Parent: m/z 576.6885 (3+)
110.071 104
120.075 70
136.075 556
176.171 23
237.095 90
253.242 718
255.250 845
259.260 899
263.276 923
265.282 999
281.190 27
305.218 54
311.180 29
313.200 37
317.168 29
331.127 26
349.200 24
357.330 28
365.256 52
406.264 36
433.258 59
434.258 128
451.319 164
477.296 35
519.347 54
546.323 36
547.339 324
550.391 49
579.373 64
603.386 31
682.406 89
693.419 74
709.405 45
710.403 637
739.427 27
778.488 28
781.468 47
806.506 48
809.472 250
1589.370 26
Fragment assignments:
- 451.319: y1 +K[TMTpro]
- 579.373: y2 +Q
- 693.419: y3 +N
- 806.506: y4 +L
- 434.258: b1 +[TMTpro]-E
- 547.339: b2 +L
- 710.403: b3 +Y
- 809.472: b4 +V
- 406.264: a1
- 519.347: a2
- 682.406: a3
- 136.075: imm. Y
Proposed peptide: [TMTpro]-ELYVILNQK[TMTpro] - near certain
Mods: a TMTpro tag on the N-terminus and a TMTpro tag on K9 | Calculated mass: 1727.0479 Da | Matched intensity: 31% | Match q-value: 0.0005

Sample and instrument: The sample was obtained from Cricetulus griseus. Recorded for this sample: run type: fraction series; strain: CHO-K1 GS; material: cells; extract: tryptic peptides, high pH reversed-phase fraction; fraction: fraction 4. The proteins underwent trypsin digestion. Mass spectrometer used: timsTOF Pro.